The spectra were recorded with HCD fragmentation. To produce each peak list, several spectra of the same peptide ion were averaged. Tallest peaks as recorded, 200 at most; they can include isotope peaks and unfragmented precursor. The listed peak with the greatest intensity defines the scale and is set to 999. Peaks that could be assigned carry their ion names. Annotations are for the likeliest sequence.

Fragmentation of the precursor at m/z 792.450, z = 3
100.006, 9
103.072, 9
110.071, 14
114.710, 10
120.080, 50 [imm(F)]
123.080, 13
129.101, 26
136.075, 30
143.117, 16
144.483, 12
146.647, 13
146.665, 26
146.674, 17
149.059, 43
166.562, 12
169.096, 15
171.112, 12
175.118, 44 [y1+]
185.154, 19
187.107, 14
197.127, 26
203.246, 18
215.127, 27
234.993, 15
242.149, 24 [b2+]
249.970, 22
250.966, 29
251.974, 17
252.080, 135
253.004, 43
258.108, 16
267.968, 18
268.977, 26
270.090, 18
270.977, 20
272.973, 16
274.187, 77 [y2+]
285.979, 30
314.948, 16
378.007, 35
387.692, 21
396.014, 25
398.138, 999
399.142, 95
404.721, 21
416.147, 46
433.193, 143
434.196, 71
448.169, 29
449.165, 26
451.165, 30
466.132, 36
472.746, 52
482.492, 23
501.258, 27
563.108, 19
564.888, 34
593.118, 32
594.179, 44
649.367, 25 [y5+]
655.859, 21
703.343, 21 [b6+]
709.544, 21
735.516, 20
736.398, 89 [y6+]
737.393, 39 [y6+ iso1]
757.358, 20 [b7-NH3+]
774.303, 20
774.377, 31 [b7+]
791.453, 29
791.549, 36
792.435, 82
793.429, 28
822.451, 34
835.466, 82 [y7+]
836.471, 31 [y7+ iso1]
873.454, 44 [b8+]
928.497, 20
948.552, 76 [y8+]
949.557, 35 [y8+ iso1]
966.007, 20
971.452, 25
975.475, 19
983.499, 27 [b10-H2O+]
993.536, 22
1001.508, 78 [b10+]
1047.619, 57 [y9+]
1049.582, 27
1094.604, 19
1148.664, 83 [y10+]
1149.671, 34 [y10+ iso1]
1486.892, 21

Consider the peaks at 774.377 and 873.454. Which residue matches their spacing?
The interval measures 99.077 and matches valine (V), residue mass 99.068.

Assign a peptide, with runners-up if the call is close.
QLM[Oxidation]SQVAVAGLLTVLVSFLDVR (0.99)

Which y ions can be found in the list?
y1, y2, y5, y6, y7, y8, y9 and y10.

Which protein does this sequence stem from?
26S proteasome non-ATPase regulatory subunit 2 (PSMD2, Q13200), residues 786 to 807.

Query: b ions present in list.
b2, b6, b7, b8 and b10.